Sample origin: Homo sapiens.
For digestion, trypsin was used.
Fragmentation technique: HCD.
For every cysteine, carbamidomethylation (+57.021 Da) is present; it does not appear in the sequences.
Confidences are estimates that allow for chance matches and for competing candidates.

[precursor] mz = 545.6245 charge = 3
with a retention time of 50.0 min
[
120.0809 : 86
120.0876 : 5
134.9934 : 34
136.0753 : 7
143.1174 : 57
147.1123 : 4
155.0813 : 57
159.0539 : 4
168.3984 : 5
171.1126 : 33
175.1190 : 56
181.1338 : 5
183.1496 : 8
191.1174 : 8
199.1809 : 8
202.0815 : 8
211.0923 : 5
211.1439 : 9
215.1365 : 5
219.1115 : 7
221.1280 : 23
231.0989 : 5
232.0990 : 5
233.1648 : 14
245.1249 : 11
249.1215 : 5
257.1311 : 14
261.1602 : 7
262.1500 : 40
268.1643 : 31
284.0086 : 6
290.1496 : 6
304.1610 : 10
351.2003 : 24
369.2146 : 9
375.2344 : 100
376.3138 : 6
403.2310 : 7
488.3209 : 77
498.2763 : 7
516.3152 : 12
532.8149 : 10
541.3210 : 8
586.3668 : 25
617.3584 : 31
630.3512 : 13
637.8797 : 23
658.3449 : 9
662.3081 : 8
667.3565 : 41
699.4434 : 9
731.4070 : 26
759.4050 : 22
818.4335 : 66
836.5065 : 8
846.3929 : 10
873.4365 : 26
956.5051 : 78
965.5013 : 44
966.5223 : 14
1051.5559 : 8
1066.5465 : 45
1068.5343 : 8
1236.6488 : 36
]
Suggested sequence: GLMPGLTFSNELISR
Estimated confidence: 0.99
PTMs: none
Elemental formula: C72H119N19O22S
Precursor mass error: +1.2 ppm
Bonds covered: 12 of 14
Order taken from the database: G1-L2, G5-L6
Peaks accounted for: 120.08 is F immonium, 143.12 is a2, 155.08 is internal PG, 171.11 is b2, 175.12 is y1, 202.08 is internal SN, 215.14 is internal LT, 221.13 is internal TF-CO, 245.12 is y2-NH3, 249.12 is internal TF, 262.15 is y2, 268.16 is internal PGL, 369.21 is internal PGLT, 375.23 is y3, 488.32 is y4, 617.36 is y5, 658.34 is y12-H2O++, 667.36 is y12++, 731.41 is y6, 818.43 is y7, 965.50 is y8, 1066.55 is y9, 1236.65 is y11